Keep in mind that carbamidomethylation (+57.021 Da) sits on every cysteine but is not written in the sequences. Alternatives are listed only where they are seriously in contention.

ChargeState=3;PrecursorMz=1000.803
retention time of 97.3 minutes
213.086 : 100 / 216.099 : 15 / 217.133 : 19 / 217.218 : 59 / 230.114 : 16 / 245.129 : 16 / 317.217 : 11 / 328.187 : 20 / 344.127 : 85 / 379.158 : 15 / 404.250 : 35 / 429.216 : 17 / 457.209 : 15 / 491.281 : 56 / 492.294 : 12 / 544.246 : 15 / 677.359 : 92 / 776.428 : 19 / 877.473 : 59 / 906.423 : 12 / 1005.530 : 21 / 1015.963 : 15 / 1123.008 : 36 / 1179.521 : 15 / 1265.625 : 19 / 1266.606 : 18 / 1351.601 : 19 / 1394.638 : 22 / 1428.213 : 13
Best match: LGEPDVLSQSM[+15.9949]SSDKEEM[+15.9949]QTVWSSGIK
How sure: fairly confident, 85%
Also possible: none in contention
Modifications: oxidation on M11 and oxidation on M18
Calculated mass: 2999.3740 Da
Bonds covered: 7 of 26
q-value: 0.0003
Taxon: Streptococcus mutans
Residues whose order the peaks leave open: L1-M18, G25-K27
Assigned peaks:
  317.217 y3
  404.250 y4
  491.281 y5
  677.359 y6
  776.428 y7
  877.473 y8
  1005.530 y9
  328.187 int DVL

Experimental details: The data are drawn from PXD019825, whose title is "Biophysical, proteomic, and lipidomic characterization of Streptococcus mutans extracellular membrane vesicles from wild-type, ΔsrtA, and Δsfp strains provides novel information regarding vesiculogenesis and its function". The biological material was derived from Streptococcus mutans serotype C. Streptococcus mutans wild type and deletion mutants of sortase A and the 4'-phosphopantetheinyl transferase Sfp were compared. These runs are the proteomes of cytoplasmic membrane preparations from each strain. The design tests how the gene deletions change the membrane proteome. The sample: material: cytoplasmic membrane; medium: Terleckyj defined medium; genotype: sfp deletion. Protease used: trypsin. Note that the instrument was Q Exactive HF.